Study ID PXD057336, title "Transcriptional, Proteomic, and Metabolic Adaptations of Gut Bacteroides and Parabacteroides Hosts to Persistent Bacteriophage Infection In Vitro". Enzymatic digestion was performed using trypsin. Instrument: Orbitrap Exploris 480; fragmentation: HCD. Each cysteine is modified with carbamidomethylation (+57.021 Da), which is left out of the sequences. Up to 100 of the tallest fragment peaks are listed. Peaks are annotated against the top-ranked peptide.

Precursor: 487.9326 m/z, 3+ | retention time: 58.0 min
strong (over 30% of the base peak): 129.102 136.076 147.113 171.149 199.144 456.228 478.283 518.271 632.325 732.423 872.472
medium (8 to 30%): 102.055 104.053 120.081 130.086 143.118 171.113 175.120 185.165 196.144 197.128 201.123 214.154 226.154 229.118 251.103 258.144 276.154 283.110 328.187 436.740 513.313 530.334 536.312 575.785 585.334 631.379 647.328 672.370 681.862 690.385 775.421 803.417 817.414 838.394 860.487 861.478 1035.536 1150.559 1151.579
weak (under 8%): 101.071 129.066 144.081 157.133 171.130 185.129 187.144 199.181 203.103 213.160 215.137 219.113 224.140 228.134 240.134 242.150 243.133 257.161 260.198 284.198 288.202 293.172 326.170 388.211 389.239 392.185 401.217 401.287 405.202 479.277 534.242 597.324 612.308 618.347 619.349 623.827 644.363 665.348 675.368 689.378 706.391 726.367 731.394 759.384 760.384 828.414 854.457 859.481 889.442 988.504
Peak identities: 147.113 y1 +K, 276.154 y2 +E, 405.202 y3 +E, 203.103 y3^2+, 534.242 y4 +E, 647.328 y5 +L, 775.421 y6 +K, 388.211 y6^2+, 872.472 y7 +P, 436.740 y7^2+, 1035.536 y8 +Y, 518.271 y8^2+, 1150.559 y9 +D, 575.785 y9^2+, 632.325 y10^2+ +I, 681.862 y11^2+ +V, 199.144 b2 +VV, 129.102 y1-H2O, 130.086 y1-NH3, 258.144 y2-H2O, 854.457 y7-H2O, 171.149 a2, 731.394 precursor^2+, 185.165 internal VI-CO, 201.123 internal ID-CO, 213.160 internal VI, 215.137 internal LE-CO, 226.154 internal PK, 229.118 internal ID, 243.133 internal LE, 328.187 internal VID, 597.324 internal PKLEE, 726.367 internal PKLEEE, 102.055 imm(E), 136.076 imm(Y)
Assignment: VVIDYPKLEEEK
Match confidence: 50%
Competing matches: VVIDYPKIEEEK - 50%
Further peaks fit a co-eluting peptide: M[Oxidation]YEFLEK/2 at m/z 488.23, with 389.239 y3, 536.312 y4, 665.348 y5, 828.414 y6